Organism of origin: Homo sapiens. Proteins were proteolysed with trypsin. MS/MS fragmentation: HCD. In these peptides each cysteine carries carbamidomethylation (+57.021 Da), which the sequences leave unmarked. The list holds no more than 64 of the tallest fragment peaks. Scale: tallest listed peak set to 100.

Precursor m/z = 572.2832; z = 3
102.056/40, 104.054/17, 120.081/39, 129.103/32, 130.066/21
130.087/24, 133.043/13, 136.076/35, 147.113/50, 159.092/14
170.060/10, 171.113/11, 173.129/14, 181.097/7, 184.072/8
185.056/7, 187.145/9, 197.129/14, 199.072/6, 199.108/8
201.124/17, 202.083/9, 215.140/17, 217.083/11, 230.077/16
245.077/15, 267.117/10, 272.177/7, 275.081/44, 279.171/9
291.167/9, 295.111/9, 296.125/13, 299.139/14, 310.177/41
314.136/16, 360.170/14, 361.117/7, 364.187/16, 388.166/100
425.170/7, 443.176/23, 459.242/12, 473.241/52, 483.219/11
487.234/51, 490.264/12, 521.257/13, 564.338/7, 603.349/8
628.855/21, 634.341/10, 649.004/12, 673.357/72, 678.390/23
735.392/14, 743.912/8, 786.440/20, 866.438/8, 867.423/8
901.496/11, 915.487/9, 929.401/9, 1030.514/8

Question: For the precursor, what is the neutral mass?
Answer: It is 1713.828 Da, since (m/z − 1.00728) × 3 gives that value.

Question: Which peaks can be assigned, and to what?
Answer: {"immonium E": 102.056, "y1-H2O": 129.103, "y1-NH3": 130.087, "a1": 133.043, "immonium Y": 136.076, "y1": 147.113, "internal PT-CO": 171.113, "internal TV-CO": 173.129, "internal PT-H2O": 181.097, "internal IT-CO": 187.145, "internal VP": 197.129, "internal TD-H2O": 199.072, "internal PT": 199.108, "internal TV": 201.124, "internal IT": 215.140, "internal TD": 217.083, "internal DE": 245.077, "b2": 275.081, "internal PTD-H2O": 296.125, "y2": 310.177, "internal PTD": 314.136, "a3": 360.170, "internal TVY": 364.187, "b3": 388.166, "internal PTDE": 443.176, "a4": 459.242, "y3": 473.241, "b4": 487.234, "y5": 673.357, "y6": 786.440, "y7": 915.487, "b8": 929.401, "y8": 1030.514}

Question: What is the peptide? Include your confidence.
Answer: CNLVPTDEITVYYK
Chance of being right: 99%

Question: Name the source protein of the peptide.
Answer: Isoleucine--tRNA ligase, cytoplasmic (IARS1, P41252), residues 1001 to 1014.